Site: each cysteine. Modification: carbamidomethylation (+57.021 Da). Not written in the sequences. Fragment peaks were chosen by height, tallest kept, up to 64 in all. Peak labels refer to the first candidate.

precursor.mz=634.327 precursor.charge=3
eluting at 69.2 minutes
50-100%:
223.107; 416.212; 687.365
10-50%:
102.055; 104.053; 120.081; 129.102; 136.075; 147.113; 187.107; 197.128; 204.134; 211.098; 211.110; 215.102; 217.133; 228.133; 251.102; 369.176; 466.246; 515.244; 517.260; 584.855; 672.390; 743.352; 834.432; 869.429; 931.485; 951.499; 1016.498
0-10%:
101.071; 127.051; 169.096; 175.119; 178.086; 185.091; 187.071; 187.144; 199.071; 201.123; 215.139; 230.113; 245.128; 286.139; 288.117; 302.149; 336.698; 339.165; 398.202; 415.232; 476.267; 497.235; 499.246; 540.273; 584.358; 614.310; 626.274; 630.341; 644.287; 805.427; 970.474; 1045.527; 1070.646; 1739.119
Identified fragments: y1 +K 147.11 | y2 +G 204.13 | y4 +PD 416.21 | y5 +T 517.26 | y6 +L 630.34 | y7 +G 687.37 | y8 +F 834.43 | y9 +P 931.49 | y9^2 466.25 | y10 +N 1045.53 | b2 +VD 215.10 | b3 +A 286.14 | b5 +TQ 515.24 | b6 +V 614.31 | b7 +E 743.35 | b9 +IN 970.47 | y1-H2O 129.10 | y4-H2O 398.20 | y5-H2O 499.25 | b4-H2O 369.18 | b5-H2O 497.24 | a2 187.11 | internal DA 187.07 | internal LT-CO 187.14 | internal LT-H2O 197.13 | internal LT 215.14 | internal PF-CO 217.13 | internal QV 228.13 | internal TQ 230.11 | internal PF 245.13 | internal DAT 288.12 | internal PFG 302.15 | internal PFGL 415.23 | immonium Q 101.07 | immonium E 102.06 | immonium F 120.08
Rank 1: VDATQVEINPFGLTPDGK [99%]
Explained intensity: 62%
Neutral mass: 1899.959 Da

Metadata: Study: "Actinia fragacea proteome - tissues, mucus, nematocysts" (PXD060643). Source organism: Actinia fragacea. Recorded for this sample: material: nematocysts; extract: SDT buffer protein extract, trypsin digest. Enzyme: trypsin. What were the spectra measured on? Q Exactive HF.